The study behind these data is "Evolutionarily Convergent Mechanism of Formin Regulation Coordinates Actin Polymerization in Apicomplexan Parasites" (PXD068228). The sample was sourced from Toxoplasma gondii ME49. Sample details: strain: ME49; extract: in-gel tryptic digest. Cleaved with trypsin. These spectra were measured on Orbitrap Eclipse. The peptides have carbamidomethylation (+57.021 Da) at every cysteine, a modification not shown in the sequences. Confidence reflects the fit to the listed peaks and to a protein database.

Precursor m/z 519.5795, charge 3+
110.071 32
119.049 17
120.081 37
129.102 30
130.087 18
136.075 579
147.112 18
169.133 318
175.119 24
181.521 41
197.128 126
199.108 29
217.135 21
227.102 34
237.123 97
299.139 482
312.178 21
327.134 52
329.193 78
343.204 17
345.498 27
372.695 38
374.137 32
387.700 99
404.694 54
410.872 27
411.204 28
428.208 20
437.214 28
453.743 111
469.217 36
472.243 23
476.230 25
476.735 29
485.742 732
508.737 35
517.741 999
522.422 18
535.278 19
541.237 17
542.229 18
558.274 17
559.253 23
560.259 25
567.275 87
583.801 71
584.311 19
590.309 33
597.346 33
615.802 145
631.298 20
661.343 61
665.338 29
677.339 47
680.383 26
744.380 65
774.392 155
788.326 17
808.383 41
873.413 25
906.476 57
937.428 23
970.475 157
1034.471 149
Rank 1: YYPVPEM[Oxidation]GKM[Oxidation]PGR, high
PTMs: oxidation on M7 and oxidation on M10
Explained intensity: 80%
Cleavages seen: 9 of 12
Species: Toxoplasma gondii
Stretches of unproven order: G8-K9, P11-G12
Peak identities: 136.075 (immonium Y) | 169.133 (internal-PV-CO) | 175.119 (y1) | 197.128 (internal-PV) | 199.108 (internal-PE-CO) | 227.102 (internal-PE) | 299.139 (a2) | 327.134 (b2) | 329.193 (y3) | 372.695 (y7-CH4SO 2+) | 374.137 (internal-PEM[Oxidation]) | 404.694 (y7 2+) | 410.872 (y11 3+) | 411.204 (y11 3+ iso1) | 437.214 (y8-CH4SO 2+) | 469.217 (y8 2+) | 476.230 (y4) | 485.742 (y9-CH4SO 2+) | 508.737 (y9-H2O 2+) | 517.741 (y9 2+) | 535.278 (y10-CH4SO 2+) | 558.274 (y10-H2O 2+) | 559.253 (internal-PEM[Oxidation]GK) | 567.275 (y10 2+) | 583.801 (y11-CH4SO 2+) | 597.346 (y6-CH4SO) | 615.802 (y11 2+) | 661.343 (y6) | 744.380 (y7-CH4SO) | 808.383 (y7) | 937.428 (y8) | 970.475 (y9-CH4SO) | 1034.471 (y9)